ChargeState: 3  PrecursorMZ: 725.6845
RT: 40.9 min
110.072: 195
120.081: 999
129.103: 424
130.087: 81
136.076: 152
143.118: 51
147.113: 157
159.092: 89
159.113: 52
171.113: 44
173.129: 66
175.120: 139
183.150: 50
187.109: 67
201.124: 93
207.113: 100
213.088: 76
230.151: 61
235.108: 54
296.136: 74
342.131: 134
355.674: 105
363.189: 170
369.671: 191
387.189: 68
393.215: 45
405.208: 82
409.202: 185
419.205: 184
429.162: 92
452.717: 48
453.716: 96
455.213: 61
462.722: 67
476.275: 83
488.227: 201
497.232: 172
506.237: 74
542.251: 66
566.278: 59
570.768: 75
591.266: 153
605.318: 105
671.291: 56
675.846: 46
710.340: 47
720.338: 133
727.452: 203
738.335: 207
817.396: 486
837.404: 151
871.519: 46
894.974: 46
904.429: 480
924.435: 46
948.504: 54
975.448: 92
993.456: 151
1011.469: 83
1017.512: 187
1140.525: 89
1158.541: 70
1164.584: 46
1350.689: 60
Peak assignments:
110.072 imm H
120.081 imm F
129.103 y1-H2O
130.087 y1-NH3
147.113 y1
159.113 internal VS-CO
173.129 internal LS-CO
187.109 internal VS
201.124 internal LS
207.113 internal SF-CO
213.088 internal PD
235.108 internal SF
296.136 b3
342.131 internal PDE
363.189 y3
369.671 b7++
409.202 y7++
419.205 b8++
429.162 internal SPDE
452.717 y8++
453.716 b9-H2O++
455.213 internal PDEI
462.722 b9++
476.275 y4
497.232 b10-H2O++
506.237 b10++
570.768 b11-H2O++
591.266 b6
605.318 y5
671.291 internal PDEITD
710.340 a7
720.338 y6
738.335 b7
817.396 y7
837.404 b8
904.429 y8
924.435 b9
993.456 b10-H2O
1011.469 b10
1017.512 y9
1140.525 b11-H2O
1158.541 b11
1164.584 y10
Match: GTHSHAFVSSFLSPDEITDK
Est. probability: 0.99
Modified residues: none | Error: +1.7 ppm | Share of listed intensity explained: 79% | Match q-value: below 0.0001

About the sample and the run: Enzymatic digestion was performed using trypsin. Peptide fragmentation: HCD.